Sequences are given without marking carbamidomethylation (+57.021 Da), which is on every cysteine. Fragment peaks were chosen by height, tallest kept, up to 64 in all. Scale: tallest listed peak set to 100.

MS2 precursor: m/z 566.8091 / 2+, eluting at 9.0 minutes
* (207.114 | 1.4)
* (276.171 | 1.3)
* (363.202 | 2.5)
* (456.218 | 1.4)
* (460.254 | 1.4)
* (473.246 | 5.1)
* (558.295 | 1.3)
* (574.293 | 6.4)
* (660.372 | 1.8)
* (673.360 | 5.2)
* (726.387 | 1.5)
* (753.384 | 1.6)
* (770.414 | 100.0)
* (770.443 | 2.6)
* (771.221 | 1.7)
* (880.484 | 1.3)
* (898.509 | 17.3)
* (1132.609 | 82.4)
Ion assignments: {"y4": 473.246, "y5": 574.293, "y6": 673.360, "y7": 770.414, "y8": 898.509, "b3": 363.202, "b4": 460.254, "b6": 660.372, "y4-NH3": 456.218, "y7-NH3": 753.384, "a2": 207.114, "prec-NH3++": 558.295, "prec": 1132.609, "internal FK": 276.171}
Proposed sequence: SFKPVTPSNR, probability 99%
Monoisotopic mass: 1131.6037 Da
Mass error: -0.0 ppm
Bonds covered: 5 of 9
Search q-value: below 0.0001
Species: Akkermansia muciniphila
Measured neutral mass: 1131.604 Da

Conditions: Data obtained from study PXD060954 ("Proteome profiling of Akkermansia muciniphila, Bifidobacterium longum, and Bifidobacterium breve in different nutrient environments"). The material is from Akkermansia muciniphila ATCC BAA-835. Conditions of this sample: strain: ATCC BAA-835; treatment: monoculture; medium: BHI base medium; material: cell pellet; time: 24 h. Proteins were digested with trypsin. Acquisition was done on timsTOF Pro.